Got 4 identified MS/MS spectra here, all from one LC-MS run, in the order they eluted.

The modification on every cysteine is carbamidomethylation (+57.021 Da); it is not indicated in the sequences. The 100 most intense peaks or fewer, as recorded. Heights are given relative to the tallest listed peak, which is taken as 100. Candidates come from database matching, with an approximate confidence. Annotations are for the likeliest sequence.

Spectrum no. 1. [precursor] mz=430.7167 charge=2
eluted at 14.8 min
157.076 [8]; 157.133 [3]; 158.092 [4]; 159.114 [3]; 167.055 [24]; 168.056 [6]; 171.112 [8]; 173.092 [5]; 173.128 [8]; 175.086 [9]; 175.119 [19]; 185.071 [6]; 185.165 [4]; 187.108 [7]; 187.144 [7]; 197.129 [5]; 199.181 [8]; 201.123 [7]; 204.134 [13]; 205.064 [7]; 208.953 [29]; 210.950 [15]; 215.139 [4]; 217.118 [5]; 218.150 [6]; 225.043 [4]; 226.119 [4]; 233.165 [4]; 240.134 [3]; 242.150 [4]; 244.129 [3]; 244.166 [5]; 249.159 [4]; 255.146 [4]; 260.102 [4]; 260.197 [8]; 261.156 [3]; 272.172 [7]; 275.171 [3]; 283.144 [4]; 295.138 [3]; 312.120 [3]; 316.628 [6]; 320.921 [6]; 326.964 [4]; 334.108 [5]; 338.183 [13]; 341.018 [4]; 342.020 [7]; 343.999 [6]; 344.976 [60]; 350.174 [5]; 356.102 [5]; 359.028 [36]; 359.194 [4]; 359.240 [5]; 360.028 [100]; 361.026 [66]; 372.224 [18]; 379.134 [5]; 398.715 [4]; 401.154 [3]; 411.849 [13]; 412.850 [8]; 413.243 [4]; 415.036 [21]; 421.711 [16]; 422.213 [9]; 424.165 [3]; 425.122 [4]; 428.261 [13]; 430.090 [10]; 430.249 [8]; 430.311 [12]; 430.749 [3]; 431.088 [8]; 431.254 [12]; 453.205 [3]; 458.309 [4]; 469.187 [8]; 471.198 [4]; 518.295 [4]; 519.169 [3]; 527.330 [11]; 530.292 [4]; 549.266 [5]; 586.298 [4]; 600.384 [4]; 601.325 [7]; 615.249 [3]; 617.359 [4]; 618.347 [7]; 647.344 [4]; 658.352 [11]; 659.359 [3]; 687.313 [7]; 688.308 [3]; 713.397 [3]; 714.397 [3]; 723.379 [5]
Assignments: {"175.119": "y1 +R", "272.172": "y2 +P", "428.261": "y4 +GV", "527.330": "y5 +V", "713.397": "y7 +GE", "205.064": "b2 +M(ox)G", "334.108": "b3 +E", "158.092": "y1-NH3", "255.146": "y2-NH3", "421.711": "precursor-H2O++", "422.213": "precursor-H2O++ isotope"}
Peptide: M(ox)GEVGVPR (very likely, 90%)
Mods: oxidation on M1; Calculated mass: 859.4222 Da; Mass error: -3.9 ppm; Residues the ladder does not order: G5-V6

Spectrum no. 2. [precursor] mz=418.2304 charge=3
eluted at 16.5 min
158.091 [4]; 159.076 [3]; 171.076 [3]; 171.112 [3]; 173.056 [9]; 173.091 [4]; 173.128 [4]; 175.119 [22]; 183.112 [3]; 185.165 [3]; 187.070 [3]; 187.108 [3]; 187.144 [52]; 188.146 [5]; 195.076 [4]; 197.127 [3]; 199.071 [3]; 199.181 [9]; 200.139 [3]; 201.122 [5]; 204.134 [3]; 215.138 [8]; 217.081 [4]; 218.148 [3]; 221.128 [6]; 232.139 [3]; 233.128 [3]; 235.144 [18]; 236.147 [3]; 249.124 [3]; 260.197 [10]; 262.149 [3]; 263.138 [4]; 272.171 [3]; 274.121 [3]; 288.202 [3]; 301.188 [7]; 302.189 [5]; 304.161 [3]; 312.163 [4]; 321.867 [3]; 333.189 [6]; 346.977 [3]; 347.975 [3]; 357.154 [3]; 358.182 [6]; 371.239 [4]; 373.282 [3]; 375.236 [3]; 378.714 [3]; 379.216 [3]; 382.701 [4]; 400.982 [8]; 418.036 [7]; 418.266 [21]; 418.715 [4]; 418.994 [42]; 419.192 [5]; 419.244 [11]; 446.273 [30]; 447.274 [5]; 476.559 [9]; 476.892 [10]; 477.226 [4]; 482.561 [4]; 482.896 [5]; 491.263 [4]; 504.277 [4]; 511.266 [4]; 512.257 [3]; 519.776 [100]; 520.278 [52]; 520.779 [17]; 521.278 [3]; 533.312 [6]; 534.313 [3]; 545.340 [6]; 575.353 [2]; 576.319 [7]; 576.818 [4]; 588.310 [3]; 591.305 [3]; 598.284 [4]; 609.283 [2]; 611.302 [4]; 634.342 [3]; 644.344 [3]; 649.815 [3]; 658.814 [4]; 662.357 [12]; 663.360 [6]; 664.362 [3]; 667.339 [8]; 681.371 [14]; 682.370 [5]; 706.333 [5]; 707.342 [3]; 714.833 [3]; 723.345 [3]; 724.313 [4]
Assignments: {"175.119": "y1 +R", "232.139": "y2 +G", "333.189": "y3 +T", "681.371": "y7", "491.263": "y10++ +GSR", "519.776": "y11++ +G", "576.319": "y12++ +L", "215.138": "b2 +TL", "511.266": "b11++", "158.091": "y1-NH3", "197.127": "b2-H2O", "187.144": "a2", "358.182": "internal GGSR", "188.146": "a2 isotope", "520.278": "y11++ isotope", "520.779": "y11++ 2nd isotope", "521.278": "y11++ 3rd isotope", "576.818": "y12++ isotope", "682.370": "y7 isotope"}
Peptide: TLGGSRPGPPTGR (near certain, 99%)
Mods: none; Calculated mass: 1251.6684 Da; Mass error: +0.8 ppm; Residues the ladder does not order: G4-R6, P7-P10

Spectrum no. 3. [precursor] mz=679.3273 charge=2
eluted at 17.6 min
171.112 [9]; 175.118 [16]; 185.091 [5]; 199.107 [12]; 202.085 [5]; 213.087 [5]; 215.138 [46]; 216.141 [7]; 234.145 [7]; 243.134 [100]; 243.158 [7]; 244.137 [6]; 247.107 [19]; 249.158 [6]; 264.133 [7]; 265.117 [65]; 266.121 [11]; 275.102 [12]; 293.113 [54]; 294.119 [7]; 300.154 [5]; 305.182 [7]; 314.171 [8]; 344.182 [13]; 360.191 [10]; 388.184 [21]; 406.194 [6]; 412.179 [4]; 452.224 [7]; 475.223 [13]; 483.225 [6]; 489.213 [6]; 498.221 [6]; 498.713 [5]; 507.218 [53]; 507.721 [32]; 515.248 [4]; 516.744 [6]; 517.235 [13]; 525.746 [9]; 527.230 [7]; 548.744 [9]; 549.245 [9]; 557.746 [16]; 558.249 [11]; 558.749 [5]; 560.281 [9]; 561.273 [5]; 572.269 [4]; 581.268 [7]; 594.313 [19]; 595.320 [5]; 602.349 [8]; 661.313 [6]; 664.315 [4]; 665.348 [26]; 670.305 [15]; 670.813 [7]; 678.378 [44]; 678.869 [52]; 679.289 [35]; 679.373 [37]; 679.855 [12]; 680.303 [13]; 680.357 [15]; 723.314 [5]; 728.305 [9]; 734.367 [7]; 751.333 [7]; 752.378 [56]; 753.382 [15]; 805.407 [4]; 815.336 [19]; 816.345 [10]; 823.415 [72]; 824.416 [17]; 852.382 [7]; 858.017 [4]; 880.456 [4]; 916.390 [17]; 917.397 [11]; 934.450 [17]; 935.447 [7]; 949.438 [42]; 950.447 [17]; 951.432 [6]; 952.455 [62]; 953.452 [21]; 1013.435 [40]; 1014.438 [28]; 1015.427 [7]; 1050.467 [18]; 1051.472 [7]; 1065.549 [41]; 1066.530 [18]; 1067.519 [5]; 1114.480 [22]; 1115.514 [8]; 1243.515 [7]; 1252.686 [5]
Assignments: {"234.145": "y2 +SK", "305.182": "y3 +A", "594.313": "y6 +STT", "665.348": "y7 +A", "752.378": "y8 +S", "823.415": "y9 +A", "952.455": "y10 +E", "1065.549": "y11 +L", "293.113": "b2 +EY", "406.194": "b3 +L", "734.367": "y8-H2O", "805.407": "y9-H2O", "934.450": "y10-H2O", "275.102": "b2-H2O", "388.184": "b3-H2O", "517.235": "b4-H2O", "265.117": "a2", "314.171": "internal LEA", "266.121": "a2 isotope", "294.119": "b2 isotope", "595.320": "y6 isotope", "753.382": "y8 isotope", "824.416": "y9 isotope", "935.447": "y10-H2O isotope", "953.452": "y10 isotope"}
Peptide: EYLEASASTTASK (near certain, 99%)
Mods: none; Calculated mass: 1356.6409 Da; Mass error: -0.6 ppm; Residues the ladder does not order: E1-Y2, S8-T10, S12-K13
Likely also present: IETPTSM(ox)EYNR [z=2] - y1 175.118, b2 243.134, b3 344.182, y3 452.224, y4 581.268, y5 728.305, y6 815.336, y8 1013.435, y9 1114.480

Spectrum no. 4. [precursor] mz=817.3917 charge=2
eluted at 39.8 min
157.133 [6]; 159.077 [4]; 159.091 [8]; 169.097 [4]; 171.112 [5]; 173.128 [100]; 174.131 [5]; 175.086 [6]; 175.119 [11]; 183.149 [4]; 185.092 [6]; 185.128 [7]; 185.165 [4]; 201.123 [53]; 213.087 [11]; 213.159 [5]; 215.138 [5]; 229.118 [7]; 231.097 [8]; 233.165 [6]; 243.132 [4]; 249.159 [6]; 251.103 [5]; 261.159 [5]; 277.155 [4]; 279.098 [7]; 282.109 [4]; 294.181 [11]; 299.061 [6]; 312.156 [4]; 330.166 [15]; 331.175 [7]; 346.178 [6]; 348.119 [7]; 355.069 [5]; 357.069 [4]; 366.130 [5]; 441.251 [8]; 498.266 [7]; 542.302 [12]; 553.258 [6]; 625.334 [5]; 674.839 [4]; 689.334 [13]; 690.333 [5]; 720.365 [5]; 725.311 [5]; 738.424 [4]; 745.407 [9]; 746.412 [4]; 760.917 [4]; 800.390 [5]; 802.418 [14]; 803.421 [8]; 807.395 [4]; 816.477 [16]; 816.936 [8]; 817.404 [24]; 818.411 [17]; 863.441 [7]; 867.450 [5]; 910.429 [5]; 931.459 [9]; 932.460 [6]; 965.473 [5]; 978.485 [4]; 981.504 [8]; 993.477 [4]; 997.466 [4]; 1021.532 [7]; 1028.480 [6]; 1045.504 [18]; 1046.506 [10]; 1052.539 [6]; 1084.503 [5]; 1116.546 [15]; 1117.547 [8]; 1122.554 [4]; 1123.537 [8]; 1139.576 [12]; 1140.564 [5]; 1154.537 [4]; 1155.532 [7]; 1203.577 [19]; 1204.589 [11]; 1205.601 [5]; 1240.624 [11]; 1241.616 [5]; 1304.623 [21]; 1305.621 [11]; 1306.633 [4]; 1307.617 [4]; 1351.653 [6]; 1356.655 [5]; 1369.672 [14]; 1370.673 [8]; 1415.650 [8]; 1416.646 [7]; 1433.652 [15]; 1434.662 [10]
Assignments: {"294.181": "y2 +FK", "441.251": "y3 +F", "542.302": "y4 +T", "689.334": "y5 +M(ox)", "802.418": "y6 +L", "931.459": "y7 +E", "1045.504": "y8 +N", "1116.546": "y9 +A", "1203.577": "y10 +S", "1304.623": "y11 +T", "1433.652": "y12 +E", "201.123": "b2 +TV", "330.166": "b3 +E", "277.155": "y2-NH3", "625.334": "y5-CH4SO", "738.424": "y6-CH4SO", "981.504": "y8-CH4SO", "1028.480": "y8-NH3", "1052.539": "y9-CH4SO", "1139.576": "y10-CH4SO", "1240.624": "y11-CH4SO", "1369.672": "y12-CH4SO", "1415.650": "y12-H2O", "312.156": "b3-H2O", "173.128": "a2", "159.077": "internal SA", "213.087": "internal ET-H2O", "215.138": "internal EL-CO", "229.118": "internal VE", "231.097": "internal ET", "243.132": "internal EL", "174.131": "a2 isotope", "690.333": "y5 isotope", "803.421": "y6 isotope", "932.460": "y7 isotope", "1046.506": "y8 isotope", "1117.547": "y9 isotope", "1204.589": "y10 isotope", "1205.601": "y10 2nd isotope", "1241.616": "y11-CH4SO isotope", "1305.621": "y11 isotope", "1306.633": "y11 2nd isotope", "1370.673": "y12-CH4SO isotope", "1416.646": "y12-H2O isotope", "1434.662": "y12 isotope"}
Peptide: TVETSANELM(ox)TFFK (near certain, 99%)
Mods: oxidation on M10; Calculated mass: 1632.7705 Da; Mass error: -1.0 ppm; Residues the ladder does not order: T1-V2, F13-K14

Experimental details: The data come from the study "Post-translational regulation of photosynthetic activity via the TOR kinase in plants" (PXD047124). Sample origin: Nicotiana benthamiana. Sample details: material: leaf; treatment: biotin labelling; time: 2 h; extract: streptavidin enrichment of biotinylated proteins. The digestion used trypsin. The instrument was Q Exactive, and the fragmentation method was HCD.